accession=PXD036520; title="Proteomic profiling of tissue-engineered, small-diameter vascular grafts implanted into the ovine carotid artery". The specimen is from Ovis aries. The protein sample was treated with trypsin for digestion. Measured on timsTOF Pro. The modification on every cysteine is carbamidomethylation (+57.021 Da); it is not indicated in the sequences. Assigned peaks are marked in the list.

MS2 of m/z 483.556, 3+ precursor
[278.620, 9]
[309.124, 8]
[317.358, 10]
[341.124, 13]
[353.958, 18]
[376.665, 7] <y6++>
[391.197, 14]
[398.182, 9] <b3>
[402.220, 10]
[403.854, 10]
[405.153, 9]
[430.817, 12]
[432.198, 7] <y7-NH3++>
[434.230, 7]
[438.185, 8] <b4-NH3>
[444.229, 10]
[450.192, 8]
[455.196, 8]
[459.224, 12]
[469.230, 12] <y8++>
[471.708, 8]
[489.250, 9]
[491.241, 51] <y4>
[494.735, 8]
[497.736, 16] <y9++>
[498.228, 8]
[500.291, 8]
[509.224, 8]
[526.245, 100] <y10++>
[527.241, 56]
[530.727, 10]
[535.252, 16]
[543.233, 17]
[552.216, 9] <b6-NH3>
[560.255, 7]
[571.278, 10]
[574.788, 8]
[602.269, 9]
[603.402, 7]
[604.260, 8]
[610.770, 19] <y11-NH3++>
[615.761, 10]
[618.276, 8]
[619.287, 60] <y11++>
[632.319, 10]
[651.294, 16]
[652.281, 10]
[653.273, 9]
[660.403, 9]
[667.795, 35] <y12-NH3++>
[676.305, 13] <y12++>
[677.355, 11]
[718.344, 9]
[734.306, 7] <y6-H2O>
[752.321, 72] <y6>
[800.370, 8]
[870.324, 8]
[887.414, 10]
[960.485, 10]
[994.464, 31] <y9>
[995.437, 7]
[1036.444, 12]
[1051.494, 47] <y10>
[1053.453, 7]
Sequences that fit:
* PNWGGGKTCGVCR | 99%
Modified residues: only the fixed ones; Monoisotopic mass: 1447.6449 Da; Intensity explained: 50%; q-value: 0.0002; Order taken from the database: G6-K7, T8-C9, G10-R13